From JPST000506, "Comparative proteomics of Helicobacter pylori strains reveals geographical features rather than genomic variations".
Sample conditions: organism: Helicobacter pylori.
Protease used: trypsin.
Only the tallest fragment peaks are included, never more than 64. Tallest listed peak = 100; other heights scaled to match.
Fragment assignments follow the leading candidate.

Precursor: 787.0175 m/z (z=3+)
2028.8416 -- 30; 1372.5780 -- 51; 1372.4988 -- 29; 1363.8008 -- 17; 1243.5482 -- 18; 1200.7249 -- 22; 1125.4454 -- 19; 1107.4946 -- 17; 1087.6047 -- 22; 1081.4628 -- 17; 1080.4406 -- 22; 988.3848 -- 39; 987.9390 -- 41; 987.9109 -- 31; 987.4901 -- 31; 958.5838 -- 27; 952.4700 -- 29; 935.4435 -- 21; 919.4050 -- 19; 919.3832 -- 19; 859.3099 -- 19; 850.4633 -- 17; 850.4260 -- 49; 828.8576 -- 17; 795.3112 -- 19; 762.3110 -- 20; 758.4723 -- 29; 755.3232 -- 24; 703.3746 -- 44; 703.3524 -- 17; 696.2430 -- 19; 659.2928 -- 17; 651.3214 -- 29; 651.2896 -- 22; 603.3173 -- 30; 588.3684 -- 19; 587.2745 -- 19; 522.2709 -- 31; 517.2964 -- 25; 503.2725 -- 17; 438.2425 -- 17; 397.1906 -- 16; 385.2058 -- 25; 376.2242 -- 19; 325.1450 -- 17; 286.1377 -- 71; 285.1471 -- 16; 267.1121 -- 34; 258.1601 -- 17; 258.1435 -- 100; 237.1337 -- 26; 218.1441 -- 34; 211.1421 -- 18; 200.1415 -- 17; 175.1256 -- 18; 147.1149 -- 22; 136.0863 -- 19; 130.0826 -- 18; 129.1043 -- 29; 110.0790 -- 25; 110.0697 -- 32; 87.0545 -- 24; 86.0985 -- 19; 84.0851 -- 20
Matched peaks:
y1 147.11
y5 517.30
y6 703.37
y8 987.49
y15++ 919.41
y16++ 987.94
b2 286.14
b3 385.21
b4 522.27
b5 651.32
b9 1080.44
b11 1372.58
b12++ 755.32
b13++ 828.86
b16 2028.84
y1-H2O 129.10
y2-H2O 200.14
a2 258.14
Imm-L/I 86.10
Imm-N 87.05
Imm-H 110.07
Matches:
1) [+57.0215]-DLVHEANEDYEHFWGELAK 0.60
2) D[+57.0215]LVHEANEDYEHFWGELAK 0.10